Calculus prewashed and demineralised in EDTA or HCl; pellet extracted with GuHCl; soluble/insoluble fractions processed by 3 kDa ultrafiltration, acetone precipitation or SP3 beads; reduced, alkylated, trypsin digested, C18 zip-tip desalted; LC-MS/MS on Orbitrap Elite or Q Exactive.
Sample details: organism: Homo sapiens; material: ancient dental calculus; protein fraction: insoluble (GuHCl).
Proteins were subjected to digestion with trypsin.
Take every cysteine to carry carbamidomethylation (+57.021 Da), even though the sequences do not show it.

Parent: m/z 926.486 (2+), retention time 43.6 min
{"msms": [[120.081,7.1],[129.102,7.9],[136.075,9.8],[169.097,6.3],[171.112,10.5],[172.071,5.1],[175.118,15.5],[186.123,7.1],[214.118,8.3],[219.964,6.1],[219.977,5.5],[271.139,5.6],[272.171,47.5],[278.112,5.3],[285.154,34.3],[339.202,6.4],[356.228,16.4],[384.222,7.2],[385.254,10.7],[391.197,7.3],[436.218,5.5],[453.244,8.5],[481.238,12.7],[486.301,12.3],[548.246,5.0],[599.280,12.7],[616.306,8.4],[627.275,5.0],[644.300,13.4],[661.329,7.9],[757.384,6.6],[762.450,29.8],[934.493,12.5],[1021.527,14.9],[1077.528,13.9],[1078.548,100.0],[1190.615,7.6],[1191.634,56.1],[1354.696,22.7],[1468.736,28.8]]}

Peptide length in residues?
A total of 17 residues.

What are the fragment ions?
- y1 +R, 175.118
- y2 +P, 272.171
- y3 +I, 385.254
- y4 +T, 486.301
- y6 +YI, 762.450
- y8 +GD, 934.493
- y9 +S, 1021.527
- y10 +G, 1078.548
- y11 +L, 1191.634
- y12 +Y, 1354.696
- y13 +N, 1468.736
- b2 +IG, 171.112
- b3 +N, 285.154
- b4 +V, 384.222
- b6 +NY, 661.329
- b5-NH3, 481.238
- b6-NH3, 644.300
- b7-NH3, 757.384
- a4, 356.228
- internal GN, 172.071
- internal NV-CO, 186.123
- internal NV, 214.118
- internal GNV, 271.139
- internal NY, 278.112
- internal NYL, 391.197
- Imm-Y, 136.075

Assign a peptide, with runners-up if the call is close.
IGNVNYLGSGDYITIPR
Match probability: 99%
Alternative assignments: none